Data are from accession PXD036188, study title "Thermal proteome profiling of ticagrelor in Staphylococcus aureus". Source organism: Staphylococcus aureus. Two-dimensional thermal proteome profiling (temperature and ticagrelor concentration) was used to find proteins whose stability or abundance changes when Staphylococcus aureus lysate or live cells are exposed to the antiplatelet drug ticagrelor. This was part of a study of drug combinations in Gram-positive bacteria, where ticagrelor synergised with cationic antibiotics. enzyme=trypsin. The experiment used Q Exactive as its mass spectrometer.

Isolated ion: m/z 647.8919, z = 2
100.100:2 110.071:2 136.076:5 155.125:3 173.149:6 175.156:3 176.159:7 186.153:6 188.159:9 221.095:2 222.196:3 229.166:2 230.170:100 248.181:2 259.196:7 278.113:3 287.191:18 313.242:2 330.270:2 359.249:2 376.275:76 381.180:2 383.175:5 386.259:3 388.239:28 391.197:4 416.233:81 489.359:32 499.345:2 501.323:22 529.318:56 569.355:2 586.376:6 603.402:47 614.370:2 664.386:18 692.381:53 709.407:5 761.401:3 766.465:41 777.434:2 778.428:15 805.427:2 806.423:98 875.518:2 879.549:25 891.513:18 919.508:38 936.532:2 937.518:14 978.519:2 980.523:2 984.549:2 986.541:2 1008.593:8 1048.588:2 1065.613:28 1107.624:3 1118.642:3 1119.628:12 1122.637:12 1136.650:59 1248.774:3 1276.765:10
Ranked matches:
#1 [TMT6plex]-GELYNIK[TMT6plex] (confidence 99%)
Elemental formula: C54[13C]8H101N11[15N]2O16 | Calculated mass: 1293.7698 Da | Precursor mass error: -0.5 ppm | Explained intensity: 77% | Measured neutral mass: 1293.769 Da | Order not shown by the fragments: none
Ions assigned: 376.275 = y1, 489.359 = y2, 603.402 = y3, 766.465 = y4, 879.549 = y5, 1008.593 = y6, 287.191 = b1, 416.233 = b2, 529.318 = b3, 692.381 = b4, 806.423 = b5, 919.508 = b6, 359.249 = y1-17, 586.376 = y3-17, 259.196 = a1, 388.239 = a2, 501.323 = a3, 664.386 = a4, 778.428 = a5, 891.513 = a6, 278.113 = int. YN, 391.197 = int. LYN, 136.076 = immonium Y, 230.170 = whole tag